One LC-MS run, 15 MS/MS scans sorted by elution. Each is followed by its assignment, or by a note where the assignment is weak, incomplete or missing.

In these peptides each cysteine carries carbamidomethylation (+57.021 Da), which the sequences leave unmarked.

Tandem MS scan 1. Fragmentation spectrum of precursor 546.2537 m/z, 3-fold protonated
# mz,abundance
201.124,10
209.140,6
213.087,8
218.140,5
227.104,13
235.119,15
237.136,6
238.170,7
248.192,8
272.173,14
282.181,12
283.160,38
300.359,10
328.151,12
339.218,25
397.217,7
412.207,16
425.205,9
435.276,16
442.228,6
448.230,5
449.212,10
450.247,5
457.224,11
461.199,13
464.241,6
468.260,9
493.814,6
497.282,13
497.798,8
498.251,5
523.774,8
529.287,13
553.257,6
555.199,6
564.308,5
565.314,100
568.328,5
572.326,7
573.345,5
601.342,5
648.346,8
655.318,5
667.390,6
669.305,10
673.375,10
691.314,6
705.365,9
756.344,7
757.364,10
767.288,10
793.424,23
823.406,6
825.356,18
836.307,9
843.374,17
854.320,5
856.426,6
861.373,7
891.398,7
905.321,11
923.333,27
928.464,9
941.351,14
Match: ENS(+79.97)R(+6.02)PDSSLPETSK(+4.03) - 80% or ENSR(+6.02)PDS(+79.97)SLPETSK(+4.03) - 15%
Same sequence; the site is what is uncertain.
Fragment assignments for the leading candidate: y2 = 238.170 | y5^2 = 283.160 | internal PET = 328.151 | y3 = 339.218 | y4-H2O = 450.247 | y4 = 468.260 | y10-H2O^2 = 523.774 | b4-H2O = 555.199 | y5 = 565.314 | y12-H3PO4^2 = 648.346 | y13-H3PO4^2 = 705.365 | b6-H2O = 767.288 | b7-H2O = 854.320 | b8-H3PO4 = 861.373 | b8-H2O = 941.351

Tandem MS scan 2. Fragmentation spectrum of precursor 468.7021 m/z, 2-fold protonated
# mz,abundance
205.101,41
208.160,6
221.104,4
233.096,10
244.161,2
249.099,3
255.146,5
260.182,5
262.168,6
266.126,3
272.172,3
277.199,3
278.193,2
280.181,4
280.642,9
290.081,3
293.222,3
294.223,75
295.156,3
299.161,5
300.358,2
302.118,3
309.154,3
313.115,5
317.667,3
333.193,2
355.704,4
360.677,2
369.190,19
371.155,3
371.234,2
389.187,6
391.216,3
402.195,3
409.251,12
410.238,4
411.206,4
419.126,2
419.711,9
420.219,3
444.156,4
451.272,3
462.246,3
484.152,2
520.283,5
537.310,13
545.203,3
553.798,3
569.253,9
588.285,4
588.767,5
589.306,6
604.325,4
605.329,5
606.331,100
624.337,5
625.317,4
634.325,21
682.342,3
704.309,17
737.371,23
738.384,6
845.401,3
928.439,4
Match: TMS(+79.97)QDLR(+6.02) - 99%
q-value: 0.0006
Fragment assignments: a2 = 205.101 | b2 = 233.096 | y2-NH3 = 277.199 | y2 = 294.223 | b3-H3PO4 = 302.118 | y6-H3PO4^2 = 369.190 | y3 = 409.251 | prec-H3PO4^2 = 419.711 | y4-NH3 = 520.283 | y4 = 537.310 | b5-H3PO4 = 545.203 | y5-H3PO4 = 606.331 | y5 = 704.309 | y6-H3PO4 = 737.371

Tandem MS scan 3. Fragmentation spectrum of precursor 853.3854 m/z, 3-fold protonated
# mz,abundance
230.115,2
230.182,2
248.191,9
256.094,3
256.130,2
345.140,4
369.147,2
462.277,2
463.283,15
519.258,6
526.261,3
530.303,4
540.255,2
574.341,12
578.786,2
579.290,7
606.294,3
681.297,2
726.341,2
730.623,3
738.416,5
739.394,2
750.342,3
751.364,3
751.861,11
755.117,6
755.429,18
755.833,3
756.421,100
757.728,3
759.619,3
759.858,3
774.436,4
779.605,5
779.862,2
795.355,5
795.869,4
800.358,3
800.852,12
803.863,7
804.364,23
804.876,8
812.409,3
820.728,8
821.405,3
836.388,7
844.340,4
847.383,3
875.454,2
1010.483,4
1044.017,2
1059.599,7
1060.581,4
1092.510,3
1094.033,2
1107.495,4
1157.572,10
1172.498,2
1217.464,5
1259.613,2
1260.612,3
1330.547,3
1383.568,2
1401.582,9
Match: GSETGSETHESDLAPSDK(+4.03)EAPT(+79.97)PK(+4.03) - 90%
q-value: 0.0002
Fragment assignments: y2-H2O = 230.182 | y2 = 248.191 | b3-H2O = 256.094 | internal APS = 256.130 | y4 = 526.261 | y10-H3PO4^2 = 530.303 | y10^2 = 579.290 | y11-NH3^2 = 606.294 | y6 = 726.341 | prec-H3PO4^3 = 820.728 | prec-H2O^3 = 847.383 | y10-H3PO4 = 1059.599 | y20^2 = 1092.510 | y21-H3PO4^2 = 1094.033 | y10 = 1157.572 | b12 = 1217.464 | b13 = 1330.547 | b14-H2O = 1383.568 | b14 = 1401.582

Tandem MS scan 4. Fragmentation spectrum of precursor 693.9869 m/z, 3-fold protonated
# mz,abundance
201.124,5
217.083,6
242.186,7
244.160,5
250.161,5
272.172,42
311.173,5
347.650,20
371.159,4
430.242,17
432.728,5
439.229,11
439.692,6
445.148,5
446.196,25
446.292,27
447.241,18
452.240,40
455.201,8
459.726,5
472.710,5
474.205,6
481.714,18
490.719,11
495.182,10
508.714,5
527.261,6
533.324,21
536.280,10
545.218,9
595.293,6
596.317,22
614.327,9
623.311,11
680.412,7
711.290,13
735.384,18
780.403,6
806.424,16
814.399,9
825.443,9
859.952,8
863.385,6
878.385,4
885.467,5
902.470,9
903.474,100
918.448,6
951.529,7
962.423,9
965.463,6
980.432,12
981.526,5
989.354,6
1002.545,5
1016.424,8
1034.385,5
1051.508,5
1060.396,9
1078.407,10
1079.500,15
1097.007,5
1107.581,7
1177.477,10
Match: R(+6.02)SS(+79.97)QPS(+79.97)PTAVPASDSPPTK(+4.03) - 75% or R(+6.02)S(+79.97)SQPS(+79.97)PTAVPASDSPPTK(+4.03) - 25%
Same sequence; the site is what is uncertain.
Fragment assignments for the leading candidate: b2 = 250.161 | internal PASD = 371.159 | b7-NH3^2 = 445.148 | y4 = 446.292 | b4-H3PO4 = 447.241 | y9^2 = 452.240 | b8-H3PO4^2 = 455.201 | b9-H3PO4^2 = 490.719 | b8-H2O^2 = 495.182 | y5 = 533.324 | b4 = 545.218 | b6-H3PO4 = 711.290 | y7 = 735.384 | y8 = 806.424 | y9-H2O = 885.467 | y9 = 903.474 | b9-H3PO4 = 980.432 | b8-H2O = 989.354 | y10 = 1002.545 | b9-H2O = 1060.396 | b9 = 1078.407 | b10-H3PO4 = 1079.500 | b10 = 1177.477

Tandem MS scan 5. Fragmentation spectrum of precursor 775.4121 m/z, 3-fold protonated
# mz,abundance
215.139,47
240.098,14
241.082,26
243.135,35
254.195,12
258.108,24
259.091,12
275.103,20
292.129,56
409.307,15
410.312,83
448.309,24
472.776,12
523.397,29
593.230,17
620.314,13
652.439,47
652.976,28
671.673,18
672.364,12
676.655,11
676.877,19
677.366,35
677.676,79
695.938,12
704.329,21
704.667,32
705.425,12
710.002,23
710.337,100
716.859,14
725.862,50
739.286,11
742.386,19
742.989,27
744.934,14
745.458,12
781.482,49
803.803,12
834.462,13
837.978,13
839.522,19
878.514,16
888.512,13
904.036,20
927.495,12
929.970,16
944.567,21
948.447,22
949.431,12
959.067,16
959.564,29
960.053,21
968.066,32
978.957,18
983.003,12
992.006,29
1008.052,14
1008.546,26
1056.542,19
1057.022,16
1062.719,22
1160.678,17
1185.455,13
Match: YQQETSVSQLPGR(+6.02)PK(+4.03)S(+79.97)PLSK(+4.03) - 90%
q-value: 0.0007
Fragment assignments: b2-NH3 = 275.103 | b2 = 292.129 | y4 = 448.309 | y12-H3PO4^2 = 652.439 | y13-H3PO4^2 = 695.938 | y13^2 = 744.934 | y15^2 = 837.978 | y16-H3PO4^2 = 839.522 | y16^2 = 888.512 | y17-H3PO4^2 = 904.036 | b16-H2O^2 = 929.970 | y18-H3PO4^2 = 968.066 | y18-H2O^2 = 1008.052 | y18-NH3^2 = 1008.546 | y10-H3PO4 = 1062.719 | y10 = 1160.678

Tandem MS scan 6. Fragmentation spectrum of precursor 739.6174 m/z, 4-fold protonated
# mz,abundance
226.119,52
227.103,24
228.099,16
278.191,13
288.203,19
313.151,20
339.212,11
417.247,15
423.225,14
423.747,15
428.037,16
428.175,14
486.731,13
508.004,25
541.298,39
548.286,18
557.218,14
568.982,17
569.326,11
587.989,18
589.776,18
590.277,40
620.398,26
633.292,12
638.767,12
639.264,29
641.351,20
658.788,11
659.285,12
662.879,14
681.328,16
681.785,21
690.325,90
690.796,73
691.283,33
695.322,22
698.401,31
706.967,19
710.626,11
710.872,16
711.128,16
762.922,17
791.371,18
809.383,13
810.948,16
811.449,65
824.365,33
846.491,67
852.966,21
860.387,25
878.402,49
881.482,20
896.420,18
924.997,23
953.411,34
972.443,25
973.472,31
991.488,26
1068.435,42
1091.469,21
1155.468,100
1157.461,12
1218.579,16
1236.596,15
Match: ETLEAHGASISGT(+79.97)PEATTSGK(+4.03)PEPVSSVK(+4.03) - 85%
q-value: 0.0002
Fragment assignments: internal PEPV = 423.225 | y8^2 = 423.747 | y16^3 = 541.298 | y6 = 620.398 | b13-H2O^2 = 658.788 | b13-H2O^2 13C = 659.285 | y13^2 = 662.879 | b6 = 681.328 | y14^2 = 698.401 | y15^2 = 762.922 | b8-H2O = 791.371 | b8 = 809.383 | y16^2 = 811.449 | y8 = 846.491 | y17-H3PO4^2 = 852.966 | b9-H2O = 878.402 | y18-H3PO4^2 = 881.482 | b9 = 896.420 | y19-H3PO4^2 = 924.997 | b10-H2O = 991.488 | b13-H3PO4 = 1236.596

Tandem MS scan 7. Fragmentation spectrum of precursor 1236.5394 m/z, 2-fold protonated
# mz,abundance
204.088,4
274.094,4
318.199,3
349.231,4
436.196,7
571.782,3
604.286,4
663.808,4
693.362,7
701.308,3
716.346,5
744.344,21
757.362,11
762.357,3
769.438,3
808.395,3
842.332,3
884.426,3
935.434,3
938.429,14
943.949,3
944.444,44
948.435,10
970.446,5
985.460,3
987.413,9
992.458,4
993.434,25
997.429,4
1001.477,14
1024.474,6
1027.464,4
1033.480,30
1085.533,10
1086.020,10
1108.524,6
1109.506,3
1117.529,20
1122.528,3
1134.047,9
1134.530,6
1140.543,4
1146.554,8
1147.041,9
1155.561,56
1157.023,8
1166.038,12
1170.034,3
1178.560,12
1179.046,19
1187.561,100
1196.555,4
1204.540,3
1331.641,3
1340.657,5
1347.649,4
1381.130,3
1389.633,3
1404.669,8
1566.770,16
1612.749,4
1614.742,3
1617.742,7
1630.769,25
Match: AS(+79.97)PAPGSGHPEGPGAHLDM(+15.99)NSLDR(+6.02) - 85%
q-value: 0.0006
Fragment assignments: internal PGSGH = 436.196 | y6-CH4SO = 693.362 | b9-H3PO4 = 744.344 | y6 = 757.362 | y7-CH4SO = 808.395 | b9 = 842.332 | y16^2 = 884.426 | b11-H3PO4 = 970.446 | y20-CH4SO^2 = 1001.477 | y20-H2O^2 = 1024.474 | b12-H3PO4 = 1027.464 | y20^2 = 1033.480 | y22-CH4SO^2 = 1085.533 | y22-H2O^2 = 1108.524 | y22^2 = 1117.529 | y9 = 1122.528 | prec-H3PO4^2 = 1187.561 | prec-CH4SO^2 = 1204.540 | y12 = 1347.649 | b16-H3PO4 = 1389.633 | y13 = 1404.669 | y15-CH4SO = 1566.770 | y15-H2O = 1612.749 | b18-H3PO4 = 1617.742 | y15 = 1630.769

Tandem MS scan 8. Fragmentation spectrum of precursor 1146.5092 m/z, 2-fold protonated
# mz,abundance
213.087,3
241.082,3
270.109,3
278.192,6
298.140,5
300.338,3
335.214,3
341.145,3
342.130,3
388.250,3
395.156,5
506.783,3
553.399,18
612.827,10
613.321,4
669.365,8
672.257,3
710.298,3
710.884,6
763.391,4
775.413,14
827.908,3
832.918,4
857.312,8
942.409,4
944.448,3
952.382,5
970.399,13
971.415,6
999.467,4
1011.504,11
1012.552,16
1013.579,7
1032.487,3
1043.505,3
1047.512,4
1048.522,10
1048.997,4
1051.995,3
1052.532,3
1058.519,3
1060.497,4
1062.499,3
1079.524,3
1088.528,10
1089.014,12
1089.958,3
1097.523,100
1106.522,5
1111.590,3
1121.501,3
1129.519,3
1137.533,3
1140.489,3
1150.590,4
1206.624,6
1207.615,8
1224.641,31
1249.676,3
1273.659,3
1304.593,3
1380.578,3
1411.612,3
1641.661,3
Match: GDVEEDET(+79.97)IPDSEQDIR(+6.02)PR(+6.02) - 99%
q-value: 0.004
Fragment assignments: internal PD = 213.087 | y2 = 278.192 | y4 = 553.399 | y10^2 = 612.827 | y11^2 = 669.365 | y12-H3PO4^2 = 710.884 | y13-H3PO4^2 = 775.413 | y14-H3PO4^2 = 832.918 | b8-H3PO4 = 857.312 | b9-H3PO4 = 970.399 | y17-H3PO4^2 = 1011.504 | y8 = 1012.552 | y17^2 = 1060.497 | prec-H3PO4^2 = 1097.523 | y10-H2O = 1206.624 | y10-NH3 = 1207.615 | y10 = 1224.641 | b15-H3PO4 = 1641.661

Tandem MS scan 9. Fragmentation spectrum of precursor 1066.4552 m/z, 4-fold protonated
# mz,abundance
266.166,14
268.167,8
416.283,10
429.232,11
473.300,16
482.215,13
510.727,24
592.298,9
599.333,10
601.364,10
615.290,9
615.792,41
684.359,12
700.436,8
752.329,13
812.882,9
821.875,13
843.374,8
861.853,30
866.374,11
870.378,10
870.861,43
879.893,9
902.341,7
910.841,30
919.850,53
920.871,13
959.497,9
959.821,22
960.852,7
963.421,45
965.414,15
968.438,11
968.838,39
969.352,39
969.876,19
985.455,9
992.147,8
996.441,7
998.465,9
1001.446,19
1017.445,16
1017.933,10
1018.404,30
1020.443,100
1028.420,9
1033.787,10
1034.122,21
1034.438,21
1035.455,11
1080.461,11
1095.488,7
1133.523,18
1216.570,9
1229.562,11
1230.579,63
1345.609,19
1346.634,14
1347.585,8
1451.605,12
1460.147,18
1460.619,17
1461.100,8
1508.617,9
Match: QEK(+4.03)PVNGEDK(+4.03)GDS(+79.97)GVDTQNSEGNADEEDPLGPNCYYDK(+4.03) - 35% or QEK(+4.03)PVNGEDK(+4.03)GDSGVDTQNS(+79.97)EGNADEEDPLGPNCYYDK(+4.03) - 35% or QEK(+4.03)PVNGEDK(+4.03)GDSGVDT(+79.97)QNSEGNADEEDPLGPNCYYDK(+4.03) - 20%
Same sequence; the site is what is uncertain.
Fragment assignments for the leading candidate: y2 = 266.166 | internal PLG = 268.167 | y3 = 429.232 | y7^2 = 482.215 | y8^2 = 510.727 | y4 = 592.298 | y10^2 = 615.792 | y5 = 752.329 | y6 = 866.374 | y7 = 963.421 | y8 = 1020.443 | b19-NH3^2 = 1035.455 | y9 = 1133.523 | y10 = 1230.579 | y11 = 1345.609 | b28-NH3^2 = 1508.617

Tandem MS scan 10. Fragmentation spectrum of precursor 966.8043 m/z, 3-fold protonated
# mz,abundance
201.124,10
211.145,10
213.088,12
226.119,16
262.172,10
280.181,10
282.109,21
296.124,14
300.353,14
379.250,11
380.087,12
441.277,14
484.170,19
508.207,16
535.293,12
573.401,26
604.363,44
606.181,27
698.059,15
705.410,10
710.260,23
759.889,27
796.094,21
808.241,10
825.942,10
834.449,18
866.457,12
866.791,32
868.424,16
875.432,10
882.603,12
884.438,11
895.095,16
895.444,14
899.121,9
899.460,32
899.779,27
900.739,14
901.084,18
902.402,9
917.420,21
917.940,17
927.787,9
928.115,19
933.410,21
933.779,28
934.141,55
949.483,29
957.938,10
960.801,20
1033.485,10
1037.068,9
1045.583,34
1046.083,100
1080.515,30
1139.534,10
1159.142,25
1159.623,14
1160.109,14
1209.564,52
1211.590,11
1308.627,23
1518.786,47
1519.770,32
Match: DS(+79.97)PDSPEPPNK(+4.03)K(+4.03)PLVEMDETPQVEK(+4.03) - 50% or DSPDS(+79.97)PEPPNK(+4.03)K(+4.03)PLVEMDETPQVEK(+4.03) - 50%
Same sequence; the site is what is uncertain.
Fragment assignments for the leading candidate: internal PL = 211.145 | internal PD = 213.088 | internal PQ = 226.119 | y2-H2O = 262.172 | y2 = 280.181 | b3-H3PO4 = 282.109 | y3 = 379.250 | b3 = 380.087 | internal PPNK(+4.03) = 441.277 | b5-H3PO4 = 484.170 | internal PPNK(+4.03)K(+4.03) = 573.401 | y5 = 604.363 | y6 = 705.410 | b7-H3PO4 = 710.260 | y13^2 = 759.889 | b7 = 808.241 | y14^2 = 825.942 | y7 = 834.449 | prec-H3PO4^3 = 934.141 | y8 = 949.483 | prec-H2O^3 = 960.801 | y18-H2O^2 = 1037.068 | y18^2 = 1046.083 | y9 = 1080.515 | y20^2 = 1159.142 | y10 = 1209.564 | b22-H3PO4^2 = 1211.590 | y11 = 1308.627 | y13 = 1518.786

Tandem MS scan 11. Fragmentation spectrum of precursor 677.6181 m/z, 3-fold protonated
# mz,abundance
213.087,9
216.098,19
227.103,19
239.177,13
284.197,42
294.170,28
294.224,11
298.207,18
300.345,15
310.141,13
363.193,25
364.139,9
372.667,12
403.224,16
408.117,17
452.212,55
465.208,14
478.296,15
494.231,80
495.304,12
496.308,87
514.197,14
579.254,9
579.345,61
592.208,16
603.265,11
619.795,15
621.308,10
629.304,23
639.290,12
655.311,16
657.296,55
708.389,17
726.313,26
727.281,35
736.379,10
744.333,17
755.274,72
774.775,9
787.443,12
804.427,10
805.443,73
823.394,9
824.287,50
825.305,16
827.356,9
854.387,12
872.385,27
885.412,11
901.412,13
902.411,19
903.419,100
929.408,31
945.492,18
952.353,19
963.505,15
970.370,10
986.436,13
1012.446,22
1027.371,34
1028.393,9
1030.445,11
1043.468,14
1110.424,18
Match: R(+6.02)MS(+79.97)MYSQGTPET(+79.97)PTFK(+4.03) - 98%
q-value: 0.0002
Fragment assignments: internal SQ = 216.098 | internal PE = 227.103 | b2 = 294.170 | y2 = 298.207 | b3-H3PO4 = 363.193 | b6-H3PO4^2 = 372.667 | y7-H3PO4^2 = 403.224 | internal PET(+79.97) = 408.117 | y7^2 = 452.212 | b8-H3PO4^2 = 465.208 | y4-H2O = 478.296 | b4-H3PO4 = 494.231 | y4 = 496.308 | b8^2 = 514.197 | y5-H3PO4 = 579.345 | b4 = 592.208 | b5-H3PO4 = 657.296 | y6-H3PO4 = 708.389 | a5 = 727.281 | b6-H3PO4 = 744.333 | b5 = 755.274 | y7-H3PO4 = 805.443 | b7-H3PO4 = 872.385 | y7-H2O = 885.412 | y7 = 903.419 | b8-H3PO4 = 929.408 | b7-H2O = 952.353 | y9-H3PO4 = 963.505 | b7 = 970.370 | y9-H2O = 1043.468 | b9-H2O = 1110.424

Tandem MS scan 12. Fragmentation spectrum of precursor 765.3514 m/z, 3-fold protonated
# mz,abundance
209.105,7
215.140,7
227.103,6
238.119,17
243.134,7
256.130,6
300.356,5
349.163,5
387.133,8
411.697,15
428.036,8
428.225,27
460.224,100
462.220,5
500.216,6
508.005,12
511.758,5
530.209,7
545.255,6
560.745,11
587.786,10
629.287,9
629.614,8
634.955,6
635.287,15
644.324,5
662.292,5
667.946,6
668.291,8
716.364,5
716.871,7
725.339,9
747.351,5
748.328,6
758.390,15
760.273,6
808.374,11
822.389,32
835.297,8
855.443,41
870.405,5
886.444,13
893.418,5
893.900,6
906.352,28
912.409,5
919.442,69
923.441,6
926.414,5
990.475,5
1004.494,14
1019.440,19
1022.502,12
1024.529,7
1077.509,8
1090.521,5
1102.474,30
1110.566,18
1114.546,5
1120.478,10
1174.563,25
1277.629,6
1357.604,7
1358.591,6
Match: AHAS(+79.97)PFSGALTPSAPPGPEM(+15.99)NR(+6.02) - 90% or AHASPFS(+79.97)GALTPSAPPGPEM(+15.99)NR(+6.02) - 10%
Same sequence; the site is what is uncertain.
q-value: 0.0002
Fragment assignments for the leading candidate: b2 = 209.105 | internal LT = 215.140 | internal PE = 227.103 | internal PSA-H2O = 238.119 | internal PSA = 256.130 | b4-H3PO4 = 349.163 | y7^2 = 411.697 | y8-CH4SO^2 = 428.225 | y8^2 = 460.224 | b11-H3PO4^2 = 511.758 | b11^2 = 560.745 | y11^2 = 587.786 | y6 = 725.339 | y7-CH4SO = 758.390 | b9-H3PO4 = 808.374 | y7 = 822.389 | y8-CH4SO = 855.443 | b9 = 906.352 | y8 = 919.442 | y9 = 990.475 | b10 = 1019.440 | b11-H3PO4 = 1022.502 | y10 = 1077.509 | b11-H2O = 1102.474 | y11-CH4SO = 1110.566 | b11 = 1120.478 | y11 = 1174.563 | b14-H3PO4 = 1277.629 | b14-H2O = 1357.604

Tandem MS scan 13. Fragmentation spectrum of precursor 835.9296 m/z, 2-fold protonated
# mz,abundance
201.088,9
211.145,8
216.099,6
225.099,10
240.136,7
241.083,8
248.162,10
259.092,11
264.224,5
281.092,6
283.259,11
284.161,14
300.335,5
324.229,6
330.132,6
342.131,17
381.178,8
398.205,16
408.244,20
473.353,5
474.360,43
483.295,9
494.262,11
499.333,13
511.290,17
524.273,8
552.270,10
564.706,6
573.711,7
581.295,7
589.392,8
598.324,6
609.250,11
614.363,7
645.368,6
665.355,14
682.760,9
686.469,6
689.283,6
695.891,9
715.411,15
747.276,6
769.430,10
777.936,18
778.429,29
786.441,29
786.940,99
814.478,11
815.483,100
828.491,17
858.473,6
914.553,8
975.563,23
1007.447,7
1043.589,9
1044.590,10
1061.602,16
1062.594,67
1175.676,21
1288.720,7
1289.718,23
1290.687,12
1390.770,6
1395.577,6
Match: S(+79.97)LTNLSFLTDSEK(+4.03)K(+4.03) - 99%
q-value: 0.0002
Fragment assignments: internal TN = 216.099 | b2 = 281.092 | y2 = 283.259 | b3-H3PO4 = 284.161 | b4-H3PO4 = 398.205 | y4 = 499.333 | b5-H3PO4 = 511.290 | b6-H3PO4 = 598.324 | y5 = 614.363 | y11^2 = 645.368 | y12^2 = 695.891 | y6 = 715.411 | prec-H3PO4^2 = 786.940 | y7 = 828.491 | b8-H3PO4 = 858.473 | y8 = 975.563 | y9-H2O = 1044.590 | y9 = 1062.594 | y10 = 1175.676 | y11 = 1289.718 | y12 = 1390.770

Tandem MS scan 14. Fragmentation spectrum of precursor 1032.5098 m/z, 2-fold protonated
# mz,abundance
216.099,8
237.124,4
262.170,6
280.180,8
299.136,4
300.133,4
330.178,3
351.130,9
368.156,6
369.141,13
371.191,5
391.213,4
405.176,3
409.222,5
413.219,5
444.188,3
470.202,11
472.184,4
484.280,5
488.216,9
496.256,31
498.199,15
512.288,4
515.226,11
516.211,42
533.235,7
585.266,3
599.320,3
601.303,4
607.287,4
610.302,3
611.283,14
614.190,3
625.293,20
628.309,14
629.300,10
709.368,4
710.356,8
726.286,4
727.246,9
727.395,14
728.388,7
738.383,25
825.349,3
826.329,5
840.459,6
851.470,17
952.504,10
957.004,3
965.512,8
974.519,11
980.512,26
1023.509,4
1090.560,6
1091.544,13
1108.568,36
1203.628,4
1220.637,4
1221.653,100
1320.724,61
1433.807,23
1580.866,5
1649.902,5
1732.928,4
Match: QSTS(+79.97)FLVLQEILESEEK(+4.03) - 75% or QST(+79.97)SFLVLQEILESEEK(+4.03) - 20%
Same sequence; the site is what is uncertain.
Fragment assignments for the leading candidate: b2 = 216.099 | y2-H2O = 262.170 | y2 = 280.180 | b3-H2O = 299.136 | internal LQE = 371.191 | y3-H2O = 391.213 | y3 = 409.222 | internal LQEI = 484.280 | y4 = 496.256 | b5-H3PO4 = 533.235 | y5-H2O = 607.287 | b5-NH3 = 614.190 | y5 = 625.293 | b6-H2O = 726.286 | y6 = 738.383 | b7-H2O = 825.349 | b7-NH3 = 826.329 | y7 = 851.470 | y8 = 980.512 | prec-H2O^2 = 1023.509 | y9-H2O = 1090.560 | y9-NH3 = 1091.544 | y9 = 1108.568 | y10-H2O = 1203.628 | y10 = 1221.653 | y11 = 1320.724 | y12 = 1433.807 | y13 = 1580.866 | y14-H3PO4 = 1649.902

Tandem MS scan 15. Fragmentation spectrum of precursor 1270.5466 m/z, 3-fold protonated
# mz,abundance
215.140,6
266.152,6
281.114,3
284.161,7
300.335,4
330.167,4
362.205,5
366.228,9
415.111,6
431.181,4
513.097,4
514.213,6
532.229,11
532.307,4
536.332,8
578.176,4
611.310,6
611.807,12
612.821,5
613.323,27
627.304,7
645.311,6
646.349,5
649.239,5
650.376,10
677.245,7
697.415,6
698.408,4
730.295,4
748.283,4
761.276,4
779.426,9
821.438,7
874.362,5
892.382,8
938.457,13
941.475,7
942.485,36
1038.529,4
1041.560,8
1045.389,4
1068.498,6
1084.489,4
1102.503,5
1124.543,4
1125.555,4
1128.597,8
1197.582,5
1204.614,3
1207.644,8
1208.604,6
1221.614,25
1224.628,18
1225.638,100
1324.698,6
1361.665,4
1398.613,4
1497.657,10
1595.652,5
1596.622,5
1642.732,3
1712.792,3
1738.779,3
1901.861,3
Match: TLDSDISCPLLES(+79.97)DLAYS(+79.97)DDDVPSVYENGLSQK(+4.03) - 80% or TLDSDIS(+79.97)CPLLESDLAYS(+79.97)DDDVPSVYENGLSQK(+4.03) - 5% or TLDSDISCPLLESDLAY(+79.97)S(+79.97)DDDVPSVYENGLSQK(+4.03) - 5% or TLDSDISCPLLES(+79.97)DLAY(+79.97)SDDDVPSVYENGLSQK(+4.03) - 5%
Same sequence; the site is what is uncertain.
Fragment assignments for the leading candidate: b2 = 215.140 | internal VPS-H2O = 266.152 | internal VPS = 284.161 | b3 = 330.167 | y3 = 366.228 | internal LDSD = 431.181 | b5-H2O = 514.213 | b5 = 532.229 | y5 = 536.332 | y11^2 = 613.323 | b6-H2O = 627.304 | b6 = 645.311 | y6 = 650.376 | y7 = 779.426 | b8-H2O = 874.362 | b8 = 892.382 | y8 = 942.485 | y9 = 1041.560 | b10-H2O = 1084.489 | b10 = 1102.503 | y10 = 1128.597 | b11-H2O = 1197.582 | y11-H2O = 1207.644 | y11-NH3 = 1208.604 | y11 = 1225.638 | y12 = 1324.698 | b16-H3PO4 = 1712.792 | y16-H3PO4 = 1738.779 | y17-H3PO4 = 1901.861

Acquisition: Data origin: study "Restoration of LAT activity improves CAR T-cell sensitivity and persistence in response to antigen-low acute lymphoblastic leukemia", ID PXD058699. The sample was taken from Homo sapiens. Sample details: strain: Jurkat (CD22BBz CAR clone) co-incubated with NALM6; material: cells; time: 15 min co-incubation; extract: phosphopeptides (TiO2 and Fe-NTA enrichment); fraction: high pH fraction 6. The digesting enzyme was trypsin. These are HCD spectra acquired on Q Exactive HF-X.